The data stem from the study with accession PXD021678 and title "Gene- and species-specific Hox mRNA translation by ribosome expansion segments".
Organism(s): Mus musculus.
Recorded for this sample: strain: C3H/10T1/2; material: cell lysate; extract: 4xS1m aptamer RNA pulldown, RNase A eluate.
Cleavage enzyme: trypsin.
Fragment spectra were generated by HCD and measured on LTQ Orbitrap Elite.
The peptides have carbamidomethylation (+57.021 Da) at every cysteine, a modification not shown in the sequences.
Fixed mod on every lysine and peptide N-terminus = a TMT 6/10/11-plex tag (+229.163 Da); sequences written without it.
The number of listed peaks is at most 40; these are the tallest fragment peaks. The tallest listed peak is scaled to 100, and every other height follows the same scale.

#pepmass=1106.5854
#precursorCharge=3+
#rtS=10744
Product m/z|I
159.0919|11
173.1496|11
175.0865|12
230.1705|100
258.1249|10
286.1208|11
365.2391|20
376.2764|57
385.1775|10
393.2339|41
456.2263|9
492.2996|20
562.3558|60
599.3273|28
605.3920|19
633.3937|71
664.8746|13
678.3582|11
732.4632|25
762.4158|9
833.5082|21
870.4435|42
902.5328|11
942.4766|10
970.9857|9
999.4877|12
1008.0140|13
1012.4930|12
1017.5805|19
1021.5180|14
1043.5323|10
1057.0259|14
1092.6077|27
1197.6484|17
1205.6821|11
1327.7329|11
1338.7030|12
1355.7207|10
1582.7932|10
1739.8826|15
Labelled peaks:
| m/z | ion |
|---|---|
| 159.0919 | imm. W |
| 230.1705 | cleaved tag |
| 258.1249 | internal AW |
| 365.2391 | a1 |
| 376.2764 | y1 |
| 393.2339 | b1 |
| 492.2996 | b2 |
| 562.3558 | y2 |
| 599.3273 | b8^2 |
| 605.3920 | b3 |
| 633.3937 | y3 |
| 678.3582 | b10^2 |
| 732.4632 | y4 |
| 762.4158 | b12^2 |
| 833.5082 | y5 |
| 870.4435 | b14^2 |
| 902.5328 | b6-17 |
| 942.4766 | b16^2 |
| 970.9857 | b17^2 |
| 1012.4930 | b18-18^2 |
| 1017.5805 | y6-18 |
| 1021.5180 | b18^2 |
| 1057.0259 | b19^2 |
| 1092.6077 | y7 |
| 1197.6484 | b8 |
| 1205.6821 | y8 |
| 1338.7030 | b10-17 |
| 1355.7207 | b10 |
| 1739.8826 | b14 |
Putative peptide: YVLTGRYDSAPATDGSGTALGW[Oxidation]TVAWK (confidence 75%)